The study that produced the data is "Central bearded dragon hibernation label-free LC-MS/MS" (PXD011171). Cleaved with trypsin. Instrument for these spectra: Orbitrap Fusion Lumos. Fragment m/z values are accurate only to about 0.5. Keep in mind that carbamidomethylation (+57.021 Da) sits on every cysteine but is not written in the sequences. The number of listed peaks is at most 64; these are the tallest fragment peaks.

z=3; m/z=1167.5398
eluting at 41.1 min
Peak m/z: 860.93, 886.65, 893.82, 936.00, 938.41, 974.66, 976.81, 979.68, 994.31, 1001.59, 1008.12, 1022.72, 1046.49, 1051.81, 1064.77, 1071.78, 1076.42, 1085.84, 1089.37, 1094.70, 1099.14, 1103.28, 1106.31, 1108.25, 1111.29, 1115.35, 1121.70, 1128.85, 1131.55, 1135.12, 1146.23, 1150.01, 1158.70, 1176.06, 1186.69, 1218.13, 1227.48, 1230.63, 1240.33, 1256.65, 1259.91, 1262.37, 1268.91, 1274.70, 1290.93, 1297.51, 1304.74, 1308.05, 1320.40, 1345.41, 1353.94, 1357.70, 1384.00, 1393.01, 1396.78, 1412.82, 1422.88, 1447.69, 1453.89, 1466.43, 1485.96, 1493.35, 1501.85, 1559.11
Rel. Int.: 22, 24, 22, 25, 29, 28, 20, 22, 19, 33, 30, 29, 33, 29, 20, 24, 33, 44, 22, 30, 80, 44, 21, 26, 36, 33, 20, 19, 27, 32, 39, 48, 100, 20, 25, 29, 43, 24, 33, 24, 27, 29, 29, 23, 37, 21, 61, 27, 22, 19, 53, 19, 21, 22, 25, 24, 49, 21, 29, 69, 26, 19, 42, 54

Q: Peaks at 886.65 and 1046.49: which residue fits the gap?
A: Spacing 159.84 -> cysteine (C) with carbamidomethylation, residue mass 160.03.

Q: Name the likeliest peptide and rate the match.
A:
1. GITINASHVEYSTANRHYSHTDCPGHADYVK | 99%

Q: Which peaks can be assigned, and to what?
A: y8 = 886.65; y15^2 = 893.82; y26^3 = 1001.59; b18^2 = 1008.12; b10 = 1022.72; y9 = 1046.49; b19^2 = 1051.81; y18^2 = 1064.77; b20-18^2 or y29^3 = 1111.29; y19^2 = 1115.35; y20^2 = 1158.70; y21^2 = 1240.33; y11 = 1262.37; y22^2 = 1304.74; b23^2 = 1308.05; y23^2 = 1353.94; y24^2 = 1422.88; b26^2 = 1453.89; y25^2 = 1466.43; y26^2 = 1501.85; y27^2 = 1559.11

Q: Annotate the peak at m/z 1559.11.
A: m/z 1559.11 is y27^2: the last 27 residues (NASHVEYSTANRHYSHTDCPGHADYVK), charge 2+.

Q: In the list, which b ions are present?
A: b10, b18, b19, b23 and b26.

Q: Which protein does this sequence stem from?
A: Elongation factor Tu (TUFM, A0ABM5GSM8), residues 113 to 143.